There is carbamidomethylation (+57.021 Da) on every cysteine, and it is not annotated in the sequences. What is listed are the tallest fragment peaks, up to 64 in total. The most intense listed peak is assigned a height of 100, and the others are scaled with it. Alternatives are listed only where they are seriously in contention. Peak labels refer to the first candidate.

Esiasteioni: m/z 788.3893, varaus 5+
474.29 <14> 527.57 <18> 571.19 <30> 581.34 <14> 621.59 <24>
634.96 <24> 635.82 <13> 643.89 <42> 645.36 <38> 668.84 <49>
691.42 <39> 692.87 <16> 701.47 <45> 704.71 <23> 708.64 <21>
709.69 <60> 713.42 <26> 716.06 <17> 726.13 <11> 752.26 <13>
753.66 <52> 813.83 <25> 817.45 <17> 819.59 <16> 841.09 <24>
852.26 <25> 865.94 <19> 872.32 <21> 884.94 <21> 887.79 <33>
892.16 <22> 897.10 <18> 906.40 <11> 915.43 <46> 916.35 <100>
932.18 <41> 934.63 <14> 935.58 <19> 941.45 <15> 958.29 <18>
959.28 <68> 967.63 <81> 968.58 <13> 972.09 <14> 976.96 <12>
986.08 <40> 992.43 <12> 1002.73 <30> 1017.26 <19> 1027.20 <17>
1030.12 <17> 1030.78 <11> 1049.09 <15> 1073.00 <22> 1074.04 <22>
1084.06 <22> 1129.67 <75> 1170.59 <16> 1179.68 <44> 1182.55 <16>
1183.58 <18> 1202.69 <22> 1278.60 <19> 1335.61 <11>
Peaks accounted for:
b17 2+	967.63
b20 2+	1129.67
y26 3+	959.28
b20 3+	753.66
y18 3+	668.84
y8	915.43
y12 2+	643.89
b16 2+	932.18
b17 3+	645.36
y24 3+	887.79
y18 2+	1002.73
b19 2+	1073.00
y16 2+	897.10
y27 3+	992.43
Peptide call: YLSDHSFLVSQGDREQAPNLVYMVTGNPASDEIKR isolated at M+1 [strong]
Modified residues: none | Theoretical neutral mass: 3935.9112 Da | Matched intensity: 35% | Bond coverage: 9 of 34 | Protein: von Willebrand factor (VWF, P04275) | Organism: Homo sapiens | Neutral mass: 3936.910 Da (M+1 peak) | Order not fixed by the main ion series: Y1-L8, S10-Q11, G12-Q16, P18-N19, V21-M23, V24-N27, P28-R35

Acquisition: Material from Homo sapiens was analysed. The sample: material: blood plasma, immunodepleted of 14 abundant proteins. The enzyme used for digestion was trypsin. Instrument: LTQ Orbitrap Elite (fragmentation by CID). Low-resolution MS/MS; allow 0.5 m/z on fragment masses.